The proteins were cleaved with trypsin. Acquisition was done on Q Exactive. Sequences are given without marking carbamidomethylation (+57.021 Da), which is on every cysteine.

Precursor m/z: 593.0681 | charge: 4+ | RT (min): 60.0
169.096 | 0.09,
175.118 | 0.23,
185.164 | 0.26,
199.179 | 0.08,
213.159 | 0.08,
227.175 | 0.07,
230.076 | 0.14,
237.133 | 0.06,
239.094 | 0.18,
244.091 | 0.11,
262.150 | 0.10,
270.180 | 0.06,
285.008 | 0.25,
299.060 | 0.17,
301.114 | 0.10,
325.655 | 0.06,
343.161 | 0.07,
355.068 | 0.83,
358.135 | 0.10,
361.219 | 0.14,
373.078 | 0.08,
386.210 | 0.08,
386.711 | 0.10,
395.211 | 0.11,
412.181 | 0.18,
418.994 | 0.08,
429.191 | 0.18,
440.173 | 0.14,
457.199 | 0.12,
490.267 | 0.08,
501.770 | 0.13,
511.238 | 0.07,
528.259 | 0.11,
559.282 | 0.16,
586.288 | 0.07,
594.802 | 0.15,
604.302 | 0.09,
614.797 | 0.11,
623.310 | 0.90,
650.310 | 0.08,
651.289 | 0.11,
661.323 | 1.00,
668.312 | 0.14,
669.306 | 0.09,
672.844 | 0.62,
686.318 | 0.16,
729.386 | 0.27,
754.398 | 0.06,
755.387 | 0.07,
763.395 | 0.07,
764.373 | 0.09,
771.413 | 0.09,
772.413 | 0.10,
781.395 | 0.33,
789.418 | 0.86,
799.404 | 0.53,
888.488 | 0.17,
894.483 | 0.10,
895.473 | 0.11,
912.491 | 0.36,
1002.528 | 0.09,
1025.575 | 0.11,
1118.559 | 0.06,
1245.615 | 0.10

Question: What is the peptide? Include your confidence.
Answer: QYHVGTLILVGADNVKGNEVSR
Estimated probability: 0.99

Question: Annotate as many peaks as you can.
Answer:
175.118  y1
262.150  y2
361.219  y3
604.302  y5
661.323  y6
789.418  y7
395.211  y7 2+
888.488  y8
1002.528  y9
501.770  y9 2+
559.282  y10 2+
594.802  y11 2+
1245.615  y12
623.310  y12 2+
672.844  y13 2+
729.386  y14 2+
429.191  b3
528.259  b4
686.318  b6
799.404  b7
912.491  b8
1025.575  b9
586.288  y5-H2O
771.413  y7-H2O
386.210  y7-H2O 2+
614.797  y12-NH3 2+
668.312  b6-H2O
781.395  b7-H2O
894.483  b8-H2O
895.473  b8-NH3
185.164  internal LV-CO
199.179  internal LI-CO
213.159  internal LV
227.175  internal LI
230.076  internal DN
237.133  internal HV
244.091  internal NE
270.180  internal LVG
301.114  internal ADN
343.161  internal NEV
358.135  internal GADN

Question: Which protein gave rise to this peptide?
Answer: Plastocyanin-like domain-containing protein (NITMOv2_3660, A0A0K2GHG0), residues 880 to 901.

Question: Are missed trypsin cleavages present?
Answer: The enzyme failed to cut after K16, giving a count of 1.

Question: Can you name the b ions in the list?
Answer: b3, b4, b6, b7, b8 and b9.